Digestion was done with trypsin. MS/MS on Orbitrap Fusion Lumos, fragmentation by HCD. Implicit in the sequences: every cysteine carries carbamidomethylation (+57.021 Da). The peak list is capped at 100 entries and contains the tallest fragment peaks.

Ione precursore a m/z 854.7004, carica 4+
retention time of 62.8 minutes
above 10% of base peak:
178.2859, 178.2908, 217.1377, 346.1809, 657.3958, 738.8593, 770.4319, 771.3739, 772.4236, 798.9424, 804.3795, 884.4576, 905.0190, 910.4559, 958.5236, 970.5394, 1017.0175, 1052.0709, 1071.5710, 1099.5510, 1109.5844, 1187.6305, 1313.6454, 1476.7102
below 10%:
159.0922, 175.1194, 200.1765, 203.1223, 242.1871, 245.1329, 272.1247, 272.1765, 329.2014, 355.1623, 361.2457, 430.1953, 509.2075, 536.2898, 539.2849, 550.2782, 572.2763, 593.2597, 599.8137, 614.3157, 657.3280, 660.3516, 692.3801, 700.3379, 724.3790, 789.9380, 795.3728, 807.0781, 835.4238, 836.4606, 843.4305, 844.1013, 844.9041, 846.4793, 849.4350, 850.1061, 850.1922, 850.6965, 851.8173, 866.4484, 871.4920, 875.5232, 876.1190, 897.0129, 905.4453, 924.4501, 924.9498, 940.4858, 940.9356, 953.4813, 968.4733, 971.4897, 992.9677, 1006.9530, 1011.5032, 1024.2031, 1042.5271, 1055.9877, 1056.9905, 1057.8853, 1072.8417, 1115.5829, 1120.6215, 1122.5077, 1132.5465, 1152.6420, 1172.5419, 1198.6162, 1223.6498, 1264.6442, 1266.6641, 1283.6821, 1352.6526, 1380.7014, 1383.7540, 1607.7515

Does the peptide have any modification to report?
No, nothing to report.

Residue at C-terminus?
K = lysine.

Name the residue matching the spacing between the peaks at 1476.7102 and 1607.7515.
The difference is 131.0413, which corresponds to methionine (M), residue mass 131.0405.

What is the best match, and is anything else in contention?
IMTPEQALSAGVDYMVIGRPVTQSVDPAQTLK
Certainty: 99%
Also possible: none found

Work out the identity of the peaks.
a2 at 217.1377 | y2-H2O at 242.1871 | b2 at 245.1329 | int GVD at 272.1247 | y6^2 at 329.2014 | b3 at 346.1809 | int PEQ at 355.1623 | y3 at 361.2457 | int QSVD at 430.1953 | int VDYM at 509.2075 | int PEQAL at 539.2849 | b5 at 572.2763 | y6 at 657.3958 | y13^2 at 692.3801 | b6 at 700.3379 | y14^2 at 770.4319 | b7 at 771.3739 | y7 at 772.4236 | y15-H2O^2 at 789.9380 | y15^2 at 798.9424 | y16-H2O^2 at 846.4793 | parent-H2O^4 at 850.1922 | b8-H2O at 866.4484 | y8 at 871.4920 | b8 at 884.4576 | y17^2 at 905.0190 | b9-H2O at 953.4813 | y9 at 958.5236 | y18^2 at 970.5394 | b9 at 971.4897 | b19^2 at 1017.0175 | y29^3 at 1024.2031 | b10 at 1042.5271 | y19^2 at 1052.0709 | y30^3 at 1057.8853 | b11 at 1099.5510 | y20^2 at 1109.5844 | y11 at 1187.6305 | b12 at 1198.6162 | b24-NH3^2 at 1264.6442 | y24^2 at 1266.6641 | b13 at 1313.6454 | y13 at 1383.7540 | b14 at 1476.7102 | b15 at 1607.7515

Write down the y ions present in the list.
y3, y6, y7, y8, y9, y11, y13, y14, y15, y17, y18, y19, y20, y24, y29 and y30.